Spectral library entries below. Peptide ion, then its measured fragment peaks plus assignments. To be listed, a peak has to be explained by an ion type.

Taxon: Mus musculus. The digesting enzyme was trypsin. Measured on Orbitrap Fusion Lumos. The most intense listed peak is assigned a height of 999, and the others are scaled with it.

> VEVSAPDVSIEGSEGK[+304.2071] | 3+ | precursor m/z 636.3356
201.123	554	a2
229.118	651	b2
284.124	89	int APD
305.214	591	intact tag
312.155	357	int PDV
319.193	186	y3 2+
328.187	106	b3
387.187	90	int EVSA
399.186	156	int PDVS
451.319	980	y1
468.243	65	b5-H2O
508.341	999	y2
619.372	114	y3-H2O
698.333	68	b7
724.413	84	y4
781.436	289	y5
892.467	97	y6-H2O
910.478	116	y6
Probability: 0.99

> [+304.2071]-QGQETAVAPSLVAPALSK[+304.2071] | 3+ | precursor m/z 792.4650
141.102	127	int AP-CO
167.081	159	int PS-H2O
169.097	209	int AP
185.092	142	int PS
238.118	101	int APS-H2O
240.134	67	int APA
256.128	94	int APS
280.165	204	int PSL-H2O
282.181	57	int PAL
298.176	173	int PSL
305.214	234	intact tag
369.213	56	int APSL
397.244	75	int PSLV
410.266	53	y5 2+
433.272	232	b1
451.319	500	y1
468.280	58	int PSLVA
490.294	93	b2
538.351	535	y2
590.360	60	a3
618.352	311	b3
651.435	306	y3
722.472	150	y4
747.394	342	b4
819.524	869	y5
830.431	644	b5-H2O
848.440	465	b5
890.561	208	y6
891.484	73	a6
901.468	665	b6-H2O
919.478	999	b6
989.627	67	y7
990.550	66	a7
1018.547	897	b7
1089.583	841	b8
1286.797	54	y10
Probability: 0.99